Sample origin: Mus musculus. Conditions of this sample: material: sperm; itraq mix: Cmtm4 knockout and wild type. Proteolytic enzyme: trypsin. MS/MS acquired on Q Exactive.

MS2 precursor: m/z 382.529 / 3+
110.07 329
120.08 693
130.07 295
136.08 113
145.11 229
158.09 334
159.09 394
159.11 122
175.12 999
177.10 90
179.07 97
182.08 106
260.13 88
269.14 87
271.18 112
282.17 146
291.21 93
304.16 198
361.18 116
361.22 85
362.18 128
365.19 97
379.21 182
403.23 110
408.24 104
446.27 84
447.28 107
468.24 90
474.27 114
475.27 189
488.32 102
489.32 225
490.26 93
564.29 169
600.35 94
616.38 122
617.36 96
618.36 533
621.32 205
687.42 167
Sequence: (itraq4)-HNWGQGFR - 0.95
Molecular formula: C49[13C]3H72N17[15N]O12
Monoisotopic mass: 1144.5648 Da
Backbone bonds with an ion: 4 of 7
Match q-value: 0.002
From protein: Derlin-1 (Derl1, Q99J56)
Residues: 240-247
Taxon: Mus musculus
Fragment assignments:
- 175.12: y1
- 379.21: y3
- 564.29: y5
- 282.17: b1
- 158.09: y1-NH3
- 362.18: y3-NH3
- 110.07: immonium H
- 120.08: immonium F
- 159.09: immonium W
- 145.11: whole tag